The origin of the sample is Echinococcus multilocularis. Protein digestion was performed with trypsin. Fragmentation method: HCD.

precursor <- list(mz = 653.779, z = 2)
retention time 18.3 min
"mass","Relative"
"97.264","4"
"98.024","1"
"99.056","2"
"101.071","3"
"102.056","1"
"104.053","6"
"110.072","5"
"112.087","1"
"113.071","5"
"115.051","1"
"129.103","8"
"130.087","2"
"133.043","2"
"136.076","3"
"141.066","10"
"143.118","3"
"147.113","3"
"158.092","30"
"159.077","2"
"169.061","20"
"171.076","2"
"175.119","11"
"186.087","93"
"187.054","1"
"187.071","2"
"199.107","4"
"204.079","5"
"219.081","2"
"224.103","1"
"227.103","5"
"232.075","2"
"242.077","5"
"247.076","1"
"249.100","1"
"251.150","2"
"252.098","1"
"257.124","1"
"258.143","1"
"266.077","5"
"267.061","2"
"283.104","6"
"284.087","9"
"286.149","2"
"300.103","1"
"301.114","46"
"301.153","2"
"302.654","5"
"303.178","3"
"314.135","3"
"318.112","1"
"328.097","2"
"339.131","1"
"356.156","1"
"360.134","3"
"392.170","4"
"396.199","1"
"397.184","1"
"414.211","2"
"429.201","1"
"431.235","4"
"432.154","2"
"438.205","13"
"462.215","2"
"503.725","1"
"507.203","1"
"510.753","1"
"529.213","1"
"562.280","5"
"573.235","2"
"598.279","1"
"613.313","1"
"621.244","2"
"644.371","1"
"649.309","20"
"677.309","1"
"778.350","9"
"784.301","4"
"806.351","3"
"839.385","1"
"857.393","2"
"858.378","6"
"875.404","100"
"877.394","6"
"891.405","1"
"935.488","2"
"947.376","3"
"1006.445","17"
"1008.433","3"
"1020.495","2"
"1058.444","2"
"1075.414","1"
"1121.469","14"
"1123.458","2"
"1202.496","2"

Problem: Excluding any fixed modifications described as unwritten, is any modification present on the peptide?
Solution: No modification to report.

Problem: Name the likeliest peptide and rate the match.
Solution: NADMPESMQQR (firm)

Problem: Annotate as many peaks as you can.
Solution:
mz,ion
101.07,imm(Q)
102.06,imm(E)
104.05,imm(M)
112.09,imm(R-NH3)
158.09,a(2)
159.08,AD-CO internal
169.06,b(2)-NH3
175.12,y(1)
186.09,b(2)
187.07,AD internal
199.11,PE-CO internal
219.08,SM internal
227.10,PE internal
247.08,DM internal
257.12,QQ internal
283.10,b(3)-H2O
284.09,b(3)-NH3
286.15,y(2)-NH3
301.11,b(3)
303.18,y(2)
314.14,PES internal
318.11,ADM internal
414.21,y(3)-NH3
429.20,y(7)-H2O^2+
431.24,y(3)
432.15,b(4)
438.21,y(7)^2+
503.73,y(8)^2+
529.21,b(5)
562.28,y(4)
573.24,PESMQ internal
649.31,y(5)
778.35,y(6)
857.39,y(7)-H2O
858.38,y(7)-NH3
875.40,y(7)
1006.45,y(8)
1121.47,y(9)